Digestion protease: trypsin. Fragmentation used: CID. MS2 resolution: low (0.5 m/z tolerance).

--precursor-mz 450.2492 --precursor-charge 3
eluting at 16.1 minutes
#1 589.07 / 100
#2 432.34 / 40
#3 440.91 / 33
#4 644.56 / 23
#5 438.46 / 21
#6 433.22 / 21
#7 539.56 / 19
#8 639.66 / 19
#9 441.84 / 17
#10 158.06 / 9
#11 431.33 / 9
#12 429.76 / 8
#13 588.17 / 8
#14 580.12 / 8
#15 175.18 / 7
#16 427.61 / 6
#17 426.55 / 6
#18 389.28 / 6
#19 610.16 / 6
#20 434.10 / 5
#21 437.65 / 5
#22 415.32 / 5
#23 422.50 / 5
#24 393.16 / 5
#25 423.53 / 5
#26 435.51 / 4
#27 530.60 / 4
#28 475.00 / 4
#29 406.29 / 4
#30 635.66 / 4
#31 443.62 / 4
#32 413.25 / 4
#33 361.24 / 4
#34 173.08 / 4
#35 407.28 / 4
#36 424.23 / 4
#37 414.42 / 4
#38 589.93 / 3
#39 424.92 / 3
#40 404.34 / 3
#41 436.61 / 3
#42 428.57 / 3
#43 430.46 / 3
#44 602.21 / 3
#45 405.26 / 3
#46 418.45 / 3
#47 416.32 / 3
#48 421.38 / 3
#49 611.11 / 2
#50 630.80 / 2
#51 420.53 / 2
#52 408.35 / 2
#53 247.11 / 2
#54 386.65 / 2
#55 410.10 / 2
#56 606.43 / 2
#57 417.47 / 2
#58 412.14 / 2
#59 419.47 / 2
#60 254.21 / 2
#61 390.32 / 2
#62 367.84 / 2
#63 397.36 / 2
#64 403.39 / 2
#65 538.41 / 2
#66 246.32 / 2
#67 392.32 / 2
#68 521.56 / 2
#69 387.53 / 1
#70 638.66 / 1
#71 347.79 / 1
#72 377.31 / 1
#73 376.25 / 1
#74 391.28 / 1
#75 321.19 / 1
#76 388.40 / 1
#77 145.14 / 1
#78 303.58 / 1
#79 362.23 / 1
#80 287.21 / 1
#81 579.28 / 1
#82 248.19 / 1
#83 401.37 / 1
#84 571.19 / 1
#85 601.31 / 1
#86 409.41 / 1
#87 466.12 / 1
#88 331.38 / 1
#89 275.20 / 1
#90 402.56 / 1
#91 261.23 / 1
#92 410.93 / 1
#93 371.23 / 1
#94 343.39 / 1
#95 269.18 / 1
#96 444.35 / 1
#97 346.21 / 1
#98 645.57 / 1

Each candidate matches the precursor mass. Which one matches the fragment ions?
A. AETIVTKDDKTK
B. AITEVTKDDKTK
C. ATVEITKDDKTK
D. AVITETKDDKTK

C - ATVEITKDDKTK.

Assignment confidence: secure
Labelled peaks: [(173.08, "b2"), (429.76, "b8^2+"), (539.56, "y9^2+"), (589.07, "y10^2+"), (639.66, "y11^2+")]